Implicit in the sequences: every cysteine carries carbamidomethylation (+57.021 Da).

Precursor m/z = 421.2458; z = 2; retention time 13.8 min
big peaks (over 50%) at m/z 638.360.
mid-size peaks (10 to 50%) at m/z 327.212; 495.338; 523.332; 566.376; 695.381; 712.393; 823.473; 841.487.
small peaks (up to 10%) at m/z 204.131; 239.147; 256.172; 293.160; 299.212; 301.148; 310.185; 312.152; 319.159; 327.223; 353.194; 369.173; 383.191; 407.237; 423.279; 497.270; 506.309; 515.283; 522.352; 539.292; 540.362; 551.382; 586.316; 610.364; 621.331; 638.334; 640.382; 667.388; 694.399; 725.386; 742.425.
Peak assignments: [(204.13, "y2"), (239.15, "b2-NH3"), (256.17, "b2"), (301.15, "y3-H2O"), (310.19, "b3-NH3"), (312.15, "internal PVD"), (319.16, "y3"), (327.21, "b3"), (369.17, "internal PVDG"), (383.19, "internal APVD"), (407.24, "b4-NH3"), (495.34, "a5"), (497.27, "y5-H2O"), (506.31, "b5-NH3"), (515.28, "y5"), (523.33, "b5"), (586.32, "y6"), (610.36, "a6"), (621.33, "b6-NH3"), (638.36, "b6"), (667.39, "a7"), (695.38, "b7"), (725.39, "y7-NH3"), (742.43, "y7"), (841.49, "precursor")]
Peptide matches:
1) VRAPVDGK | 99%
Precursor mass error: -5.6 ppm | Matched intensity: 78% | Backbone bonds with an ion: 6 of 7 | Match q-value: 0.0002 | Organism: Caulobacter vibrioides | Precursor neutral mass: 840.477 Da | Peptide ends: one end was not made by the enzyme

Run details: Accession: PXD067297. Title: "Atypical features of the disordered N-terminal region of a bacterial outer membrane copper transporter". The origin of the sample is Caulobacter vibrioides NA1000. Recorded for this sample: strain: NA1000; medium: PYE. The protease used was trypsin. Instrument = timsTOF Pro.